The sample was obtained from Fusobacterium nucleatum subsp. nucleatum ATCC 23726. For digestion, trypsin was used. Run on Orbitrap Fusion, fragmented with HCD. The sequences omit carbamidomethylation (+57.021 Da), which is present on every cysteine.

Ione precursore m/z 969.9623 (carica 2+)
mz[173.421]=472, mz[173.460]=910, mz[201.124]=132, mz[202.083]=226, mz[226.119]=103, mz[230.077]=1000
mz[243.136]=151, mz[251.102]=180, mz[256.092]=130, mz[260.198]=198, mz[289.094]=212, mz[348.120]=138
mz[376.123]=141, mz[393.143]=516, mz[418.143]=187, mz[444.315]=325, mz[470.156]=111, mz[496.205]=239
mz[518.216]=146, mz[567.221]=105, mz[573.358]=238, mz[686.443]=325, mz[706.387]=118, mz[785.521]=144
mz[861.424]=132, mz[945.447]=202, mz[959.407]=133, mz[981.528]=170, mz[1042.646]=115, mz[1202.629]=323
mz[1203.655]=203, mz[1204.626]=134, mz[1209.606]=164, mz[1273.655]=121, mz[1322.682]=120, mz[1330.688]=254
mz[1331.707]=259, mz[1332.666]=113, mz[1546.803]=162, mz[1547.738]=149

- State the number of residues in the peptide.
  Residues: 17.

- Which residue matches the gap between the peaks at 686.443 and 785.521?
  Between the peaks lies a gap of 99.078, matching valine (V), for which the residue mass is 99.068.

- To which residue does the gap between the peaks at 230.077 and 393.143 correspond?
  Observed 163.066, residue mass 163.063, matched to tyrosine (Y).

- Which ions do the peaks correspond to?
  260.198: y2 +IK
444.315: y4 +AL
573.358: y5 +E
686.443: y6 +L
785.521: y7 +V
1202.629: y10 +CQE
1330.688: y12 +GA
1546.803: y14 +SE
230.077: b2 +ND
393.143: b3 +Y
202.083: a2
243.136: int LE
251.102: int YS
289.094: int CQ

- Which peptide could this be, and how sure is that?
  NDYSEGACQEVLEALIK (0.99)

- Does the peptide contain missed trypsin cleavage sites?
  No site was missed.

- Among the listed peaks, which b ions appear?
  b2 and b3.